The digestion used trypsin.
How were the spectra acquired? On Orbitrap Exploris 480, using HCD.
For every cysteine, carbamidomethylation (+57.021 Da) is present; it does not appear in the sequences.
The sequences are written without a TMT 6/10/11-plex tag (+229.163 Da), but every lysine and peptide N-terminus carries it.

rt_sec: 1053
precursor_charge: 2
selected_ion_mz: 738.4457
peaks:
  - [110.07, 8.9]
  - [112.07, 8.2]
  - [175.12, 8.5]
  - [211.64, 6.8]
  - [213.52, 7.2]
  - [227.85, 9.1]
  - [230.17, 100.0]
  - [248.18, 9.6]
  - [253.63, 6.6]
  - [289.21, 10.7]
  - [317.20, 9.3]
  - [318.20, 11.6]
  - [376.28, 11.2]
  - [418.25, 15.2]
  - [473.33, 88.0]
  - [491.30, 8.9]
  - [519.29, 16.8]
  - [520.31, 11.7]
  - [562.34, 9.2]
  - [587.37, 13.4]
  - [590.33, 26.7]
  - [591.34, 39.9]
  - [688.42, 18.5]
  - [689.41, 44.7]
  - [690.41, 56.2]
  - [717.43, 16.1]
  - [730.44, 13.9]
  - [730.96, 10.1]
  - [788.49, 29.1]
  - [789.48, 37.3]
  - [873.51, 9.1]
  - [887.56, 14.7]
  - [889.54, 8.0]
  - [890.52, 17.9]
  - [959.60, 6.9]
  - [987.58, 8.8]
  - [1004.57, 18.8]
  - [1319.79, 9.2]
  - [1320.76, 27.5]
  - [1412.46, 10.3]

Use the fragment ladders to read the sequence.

Precursor neutral mass is 1474.877 Da (m/z 738.4457, charge state 2+).

y ladder, starting at 19.018 for water plus a proton, read from the C-terminus:
y1 376.28: +357.26 = K(+229.16)
y2 473.33: +97.05 = P
y3 587.37: +114.04 = N
y4 688.42: +101.05 = T
Between the last y ion and the whole peptide (MH+): 787.46 = residues not identified by this step

b ladder from the N-terminus, baseline proton = 1.007:
b1 317.20: +316.19 = S with the terminal +229.16
b2 418.25: +101.05 = T
b3 519.29: +101.04 = T
b4 590.33: +71.04 = A
b5 689.41: +99.08 = V

b 689.41 plus y 688.42 differs from the neutral mass plus two protons by 99.06 = V

The peptide that matches is STTAVVTNPK, with a calculated mass of 1474.876 Da.

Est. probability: 99%
Annotated peaks: cleaved tag = 230.17, y2 = 473.33, b5 = 689.41, b4 = 590.33, y4 = 688.42, b3 = 519.29, b2 = 418.25, y3 = 587.37, y1 = 376.28, a1 = 289.21, b1 = 317.20, a4 = 562.34, a3 = 491.30